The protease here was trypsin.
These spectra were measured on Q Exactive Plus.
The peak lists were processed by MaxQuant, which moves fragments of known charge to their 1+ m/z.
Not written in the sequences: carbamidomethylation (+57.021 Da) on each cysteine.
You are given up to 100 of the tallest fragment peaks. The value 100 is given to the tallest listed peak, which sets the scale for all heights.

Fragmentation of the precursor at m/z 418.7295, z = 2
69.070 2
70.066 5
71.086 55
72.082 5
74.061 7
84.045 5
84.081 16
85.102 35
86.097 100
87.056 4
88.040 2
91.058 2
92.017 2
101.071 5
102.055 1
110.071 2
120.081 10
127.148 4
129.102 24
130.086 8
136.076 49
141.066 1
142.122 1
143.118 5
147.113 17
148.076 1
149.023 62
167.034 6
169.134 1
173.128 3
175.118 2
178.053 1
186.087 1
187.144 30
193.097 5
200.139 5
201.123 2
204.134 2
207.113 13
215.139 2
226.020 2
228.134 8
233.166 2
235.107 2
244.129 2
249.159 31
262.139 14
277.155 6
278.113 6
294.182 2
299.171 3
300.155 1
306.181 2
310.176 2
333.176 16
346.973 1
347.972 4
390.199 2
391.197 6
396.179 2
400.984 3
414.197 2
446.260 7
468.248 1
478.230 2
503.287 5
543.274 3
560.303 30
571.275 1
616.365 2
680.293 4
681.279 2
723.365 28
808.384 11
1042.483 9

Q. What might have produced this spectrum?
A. LYNLADK
ID confidence: 0.99
Runners-up: none close

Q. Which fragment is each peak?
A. 84.081 imm. K-NH3, 86.097 imm. L/I, 87.056 imm. N, 88.040 imm. D, 129.102 y1-H2O, 130.086 y1-NH3, 136.076 imm. Y, 147.113 y1, 200.139 internal NL-CO, 228.134 internal NL, 244.129 y2-H2O, 249.159 a2, 262.139 y2, 277.155 b2, 278.113 internal YN, 299.171 internal NLA, 300.155 internal LAD, 333.176 y3, 391.197 b3, 414.197 internal NLAD, 446.260 y4, 543.274 y5-NH3, 560.303 y5, 723.365 y6

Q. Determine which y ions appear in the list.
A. y1, y2, y3, y4, y5 and y6.

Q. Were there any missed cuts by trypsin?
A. It has none.

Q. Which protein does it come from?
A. Uncharacterized protein (SAMN05444388_110103, A0A1M5SR55), residues 59 to 65.

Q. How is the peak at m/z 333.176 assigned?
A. At m/z 333.176 the ion is y3, which denotes the last 3 residues (ADK), charge 1+.